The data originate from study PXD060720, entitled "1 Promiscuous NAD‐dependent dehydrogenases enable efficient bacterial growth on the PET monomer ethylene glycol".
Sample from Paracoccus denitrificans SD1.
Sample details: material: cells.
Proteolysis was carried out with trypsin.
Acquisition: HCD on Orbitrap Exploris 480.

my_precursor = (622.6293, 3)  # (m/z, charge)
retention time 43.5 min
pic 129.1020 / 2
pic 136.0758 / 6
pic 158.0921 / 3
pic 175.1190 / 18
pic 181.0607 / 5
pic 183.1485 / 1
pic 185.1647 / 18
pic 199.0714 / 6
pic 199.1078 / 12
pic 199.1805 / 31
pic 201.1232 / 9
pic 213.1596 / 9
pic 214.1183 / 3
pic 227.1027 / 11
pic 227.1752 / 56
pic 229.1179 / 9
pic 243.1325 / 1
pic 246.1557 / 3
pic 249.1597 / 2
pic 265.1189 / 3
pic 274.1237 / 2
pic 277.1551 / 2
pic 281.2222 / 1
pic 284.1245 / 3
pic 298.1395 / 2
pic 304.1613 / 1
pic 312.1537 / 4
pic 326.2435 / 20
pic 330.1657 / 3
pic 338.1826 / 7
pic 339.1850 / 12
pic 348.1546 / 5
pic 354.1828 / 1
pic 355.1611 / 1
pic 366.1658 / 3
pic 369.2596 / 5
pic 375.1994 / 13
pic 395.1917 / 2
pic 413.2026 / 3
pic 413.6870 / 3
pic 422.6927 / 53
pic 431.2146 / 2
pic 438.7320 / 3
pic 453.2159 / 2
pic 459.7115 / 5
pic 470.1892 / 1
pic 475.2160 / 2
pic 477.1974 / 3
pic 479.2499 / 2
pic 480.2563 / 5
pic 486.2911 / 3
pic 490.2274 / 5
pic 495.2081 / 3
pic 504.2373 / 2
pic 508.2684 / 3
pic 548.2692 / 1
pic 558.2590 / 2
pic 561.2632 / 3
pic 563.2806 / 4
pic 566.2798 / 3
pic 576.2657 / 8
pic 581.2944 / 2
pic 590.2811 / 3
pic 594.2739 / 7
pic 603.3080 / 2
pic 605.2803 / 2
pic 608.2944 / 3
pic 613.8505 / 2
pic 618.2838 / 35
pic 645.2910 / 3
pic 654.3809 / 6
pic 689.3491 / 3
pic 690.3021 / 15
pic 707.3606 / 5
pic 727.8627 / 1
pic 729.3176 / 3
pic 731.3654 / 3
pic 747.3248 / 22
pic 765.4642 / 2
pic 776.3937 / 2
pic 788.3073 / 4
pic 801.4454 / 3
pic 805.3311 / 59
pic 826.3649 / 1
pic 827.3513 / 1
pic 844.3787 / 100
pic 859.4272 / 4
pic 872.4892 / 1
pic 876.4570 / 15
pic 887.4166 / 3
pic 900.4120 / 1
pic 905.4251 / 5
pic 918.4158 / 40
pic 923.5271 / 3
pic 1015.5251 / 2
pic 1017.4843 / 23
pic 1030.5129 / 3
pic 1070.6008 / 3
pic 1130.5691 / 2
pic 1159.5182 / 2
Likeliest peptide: VETTYIESVPEGADAER, probability 0.99
Mods: none; Chemical formula: C79H124N20O32; Monoisotopic mass: 1864.8691 Da; Share of listed intensity explained: 47%; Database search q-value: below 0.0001; Protein: Nucleoside-binding protein (Pden_1766, A1B2W9); Protein's organism: Paracoccus denitrificans; Precursor neutral mass: 1864.866 Da; Residues whose order the peaks leave open: V1-E2, E7-V9
Assignments:
175.1190  y1
304.1613  y2
375.1994  y3
490.2274  y4
561.2632  y5
618.2838  y6
747.3248  y7
844.3787  y8
422.6927  y8^2
1159.5182  y11
229.1179  b2
330.1657  b3
431.2146  b4
594.2739  b5
707.3606  b6
158.0921  y1-NH3
729.3176  y7-H2O
826.3649  y8-H2O
827.3513  y8-NH3
413.6870  y8-H2O^2
312.1537  b3-H2O
413.2026  b4-H2O
576.2657  b5-H2O
689.3491  b6-H2O
905.4251  b8-H2O
201.1232  a2
566.2798  a5
199.1078  PE-CO internal
227.1027  PE internal
243.1325  IE internal
249.1597  YI-CO internal
265.1189  TY internal
277.1551  YI internal
284.1245  PEG internal
348.1546  TTY-H2O internal
355.1611  PEGA internal
366.1658  TTY internal
470.1892  PEGAD internal
479.2499  TTYI internal
495.2081  ETTY internal
136.0758  Y immonium
Probably co-isolated: LLVIDGEEEAR [z=2] - b2 227.1752, y2 246.1557, b3 326.2435, y4 504.2373, y6 690.3021, y7 805.3311, y8 918.4158, y9 1017.4843, y10 1130.5691